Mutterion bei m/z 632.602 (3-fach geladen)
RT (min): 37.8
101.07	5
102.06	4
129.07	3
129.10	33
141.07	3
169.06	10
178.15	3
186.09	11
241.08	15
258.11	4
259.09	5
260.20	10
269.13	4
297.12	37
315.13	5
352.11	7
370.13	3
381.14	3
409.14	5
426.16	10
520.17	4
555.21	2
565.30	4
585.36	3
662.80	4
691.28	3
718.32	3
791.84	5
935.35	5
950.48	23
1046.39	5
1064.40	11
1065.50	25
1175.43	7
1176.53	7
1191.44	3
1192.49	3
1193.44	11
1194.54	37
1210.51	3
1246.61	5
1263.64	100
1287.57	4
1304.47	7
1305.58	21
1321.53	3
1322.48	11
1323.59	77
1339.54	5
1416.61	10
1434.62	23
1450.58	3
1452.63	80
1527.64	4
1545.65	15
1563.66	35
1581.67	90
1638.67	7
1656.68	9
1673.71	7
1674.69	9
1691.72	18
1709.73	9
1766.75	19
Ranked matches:
- EGQEEEEDNRDSSMKL (99%)
Mods: none; Calculated mass: 1894.7851 Da; Protein match: Chromogranin-A (CHGA, P10645); Protein positions: 359-374; Taxon: Homo sapiens; Measured neutral mass: 1894.784 Da; Residues whose order the peaks leave open: N9-D11, S12-M14, K15-L16
Peak assignments: 260.20 = y2, 565.30 = y5, 950.48 = y8, 1065.50 = y9, 1194.54 = y10, 1323.59 = y11, 1452.63 = y12, 1581.67 = y13, 1709.73 = y14, 1766.75 = y15, 315.13 = b3, 1176.53 = y10-H2O, 1305.58 = y11-H2O, 1434.62 = y12-H2O, 1563.66 = y13-H2O, 1691.72 = y14-H2O, 169.06 = b2-H2O, 297.12 = b3-H2O, 426.16 = b4-H2O, 555.21 = b5-H2O, 102.06 = a1, 186.09 = internal GQ, 241.08 = internal EE-H2O, 258.11 = internal QE, 259.09 = internal EE, 101.07 = Imm-Q

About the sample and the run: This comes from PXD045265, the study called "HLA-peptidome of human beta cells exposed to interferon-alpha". The biological source of the sample is Homo sapiens. Conditions of this sample: strain: ECN90 beta-cell line; material: pancreatic beta cells; treatment: interferon-alpha; fraction: odd HPLC fractions pool. The spectra come from peptides that were not subjected to protease digestion. Mass spectrometer: Q Exactive HF.